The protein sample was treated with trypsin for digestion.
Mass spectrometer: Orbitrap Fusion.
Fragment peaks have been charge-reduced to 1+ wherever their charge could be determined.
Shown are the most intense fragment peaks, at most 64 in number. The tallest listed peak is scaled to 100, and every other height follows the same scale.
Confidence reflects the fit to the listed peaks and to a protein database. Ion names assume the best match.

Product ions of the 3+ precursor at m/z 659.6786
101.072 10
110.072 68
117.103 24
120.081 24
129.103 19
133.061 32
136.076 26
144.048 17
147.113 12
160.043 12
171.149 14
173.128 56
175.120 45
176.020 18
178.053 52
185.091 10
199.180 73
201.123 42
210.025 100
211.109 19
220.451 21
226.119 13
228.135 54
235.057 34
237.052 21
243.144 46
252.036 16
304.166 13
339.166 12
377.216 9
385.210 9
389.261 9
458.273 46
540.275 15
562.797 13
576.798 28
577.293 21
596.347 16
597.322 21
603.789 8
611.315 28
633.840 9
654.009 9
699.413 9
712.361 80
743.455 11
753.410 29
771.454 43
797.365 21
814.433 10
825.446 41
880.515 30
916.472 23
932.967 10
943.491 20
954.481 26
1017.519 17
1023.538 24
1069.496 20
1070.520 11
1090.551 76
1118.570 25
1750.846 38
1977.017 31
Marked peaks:
712.361	y(6)
199.180	a(2)
110.072	imm(H)
175.120	y(1)
771.454	b(7)
825.446	y(7)
1750.846	y(15)
1977.017	p
611.315	y(5)
576.798	b(10)^2
954.481	y(8)
136.076	imm(Y)
1023.538	b(9)
120.081	imm(F)
1069.496	y(9)
540.275	y(4)
743.455	a(7)
654.009	p-17^3
377.216	y(3)
603.789	y(10)^2
Proposed sequence: LISRPGFHDELTAYTTR
Estimated confidence: almost certain
Alternatives: n/a
Precursor mass error: +1.2 ppm
Share of listed intensity explained: 37%
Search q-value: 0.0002
Order not shown by the fragments: S3-F7